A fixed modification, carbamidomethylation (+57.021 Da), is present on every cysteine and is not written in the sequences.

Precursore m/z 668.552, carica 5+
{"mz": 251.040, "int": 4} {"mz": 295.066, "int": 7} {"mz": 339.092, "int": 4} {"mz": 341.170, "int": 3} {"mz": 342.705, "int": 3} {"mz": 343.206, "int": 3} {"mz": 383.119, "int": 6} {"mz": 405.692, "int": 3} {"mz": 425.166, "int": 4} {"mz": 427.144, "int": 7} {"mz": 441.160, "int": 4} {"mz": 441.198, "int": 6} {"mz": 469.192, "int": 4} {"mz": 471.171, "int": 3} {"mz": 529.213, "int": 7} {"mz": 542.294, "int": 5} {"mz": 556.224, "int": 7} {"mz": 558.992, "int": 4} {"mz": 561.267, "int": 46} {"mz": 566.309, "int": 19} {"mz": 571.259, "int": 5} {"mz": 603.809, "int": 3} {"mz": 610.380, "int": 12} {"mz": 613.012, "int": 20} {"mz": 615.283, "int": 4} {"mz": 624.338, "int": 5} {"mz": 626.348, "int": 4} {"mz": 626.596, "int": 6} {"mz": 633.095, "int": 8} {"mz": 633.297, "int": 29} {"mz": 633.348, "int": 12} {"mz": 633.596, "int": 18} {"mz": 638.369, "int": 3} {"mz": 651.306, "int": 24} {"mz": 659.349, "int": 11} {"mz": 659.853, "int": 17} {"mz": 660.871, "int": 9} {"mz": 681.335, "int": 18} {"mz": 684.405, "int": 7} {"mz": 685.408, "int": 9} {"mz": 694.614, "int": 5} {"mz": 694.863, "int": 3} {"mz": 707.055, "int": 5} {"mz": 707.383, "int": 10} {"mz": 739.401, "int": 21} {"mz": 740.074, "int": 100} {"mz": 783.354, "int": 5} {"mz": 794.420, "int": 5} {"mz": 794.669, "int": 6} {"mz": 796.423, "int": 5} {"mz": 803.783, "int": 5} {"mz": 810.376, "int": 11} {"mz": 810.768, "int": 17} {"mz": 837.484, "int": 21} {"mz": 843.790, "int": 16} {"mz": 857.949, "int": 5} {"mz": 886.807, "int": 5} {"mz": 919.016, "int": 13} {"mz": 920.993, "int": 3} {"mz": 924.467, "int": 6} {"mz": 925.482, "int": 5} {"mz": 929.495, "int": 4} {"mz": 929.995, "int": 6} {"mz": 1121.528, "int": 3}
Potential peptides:
  NQHVIIETNRATERLFPVVPDVEDPRFF (prob. 60%)
Neutral mass: 3337.724 Da
Assigned peaks:
  566.309 y4
  681.335 y5
  341.170 y5 2+
  810.376 y6
  405.692 y6 2+
  1121.528 y9
  561.267 y9 2+
  707.055 b18 3+
  740.074 b19 3+
  810.768 b21 3+
  843.790 b22 3+
  886.807 b23 3+
  441.198 int PDVE
  556.224 int PDVED
  707.383 b18 3+ isotope

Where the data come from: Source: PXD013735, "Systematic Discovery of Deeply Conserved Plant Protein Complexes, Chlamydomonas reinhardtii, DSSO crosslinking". Source species: Chlamydomonas reinhardtii. Cleavage enzyme: chymotrypsin. The spectra come from Orbitrap Fusion Lumos, and fragmentation was by CID.